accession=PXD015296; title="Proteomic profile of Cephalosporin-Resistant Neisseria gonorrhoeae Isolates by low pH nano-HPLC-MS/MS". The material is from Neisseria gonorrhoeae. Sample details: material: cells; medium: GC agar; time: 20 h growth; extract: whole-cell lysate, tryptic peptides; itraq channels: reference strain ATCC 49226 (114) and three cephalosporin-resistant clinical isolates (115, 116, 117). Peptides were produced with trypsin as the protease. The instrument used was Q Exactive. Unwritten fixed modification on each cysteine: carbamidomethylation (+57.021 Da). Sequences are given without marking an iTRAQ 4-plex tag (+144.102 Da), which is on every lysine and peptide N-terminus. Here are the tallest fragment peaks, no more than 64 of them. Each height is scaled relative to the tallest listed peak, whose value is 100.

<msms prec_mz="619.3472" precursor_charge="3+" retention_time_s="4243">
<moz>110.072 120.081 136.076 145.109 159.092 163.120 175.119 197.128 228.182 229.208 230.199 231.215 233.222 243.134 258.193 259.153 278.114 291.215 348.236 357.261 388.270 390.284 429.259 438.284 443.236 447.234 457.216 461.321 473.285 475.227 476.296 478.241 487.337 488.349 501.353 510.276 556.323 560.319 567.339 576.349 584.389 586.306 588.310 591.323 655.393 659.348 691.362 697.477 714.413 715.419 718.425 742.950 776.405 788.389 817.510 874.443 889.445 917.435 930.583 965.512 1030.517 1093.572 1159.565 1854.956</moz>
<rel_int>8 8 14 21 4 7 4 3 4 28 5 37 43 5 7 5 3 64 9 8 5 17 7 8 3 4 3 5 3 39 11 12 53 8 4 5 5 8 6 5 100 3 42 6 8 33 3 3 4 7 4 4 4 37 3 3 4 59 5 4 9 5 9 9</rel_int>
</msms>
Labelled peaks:
145.109 → intact tag
197.128 → int(PV)
243.134 → int(EI)
259.153 → b1
291.215 → y1
390.284 → y2
447.234 → a3
457.216 → b3-H2O
475.227 → b3
487.337 → y3
560.319 → a4
584.389 → y4
588.310 → b4
659.348 → b5
697.477 → y5
788.389 → b6
917.435 → b7
1030.517 → b8
1159.565 → b9
Assignment: NSEIAEELELPPVK (confidence 99%)
Modified residues: only the fixed ones
Elemental formula: C77[13C]6H138N18[15N]2O27
Calculated monoisotopic mass: 1855.0182 Da
Precursor mass error: +0.8 ppm
Cleavages seen: 12 of 13
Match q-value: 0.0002
Observed mass: 1855.020 Da
Order taken from the database: S2-E3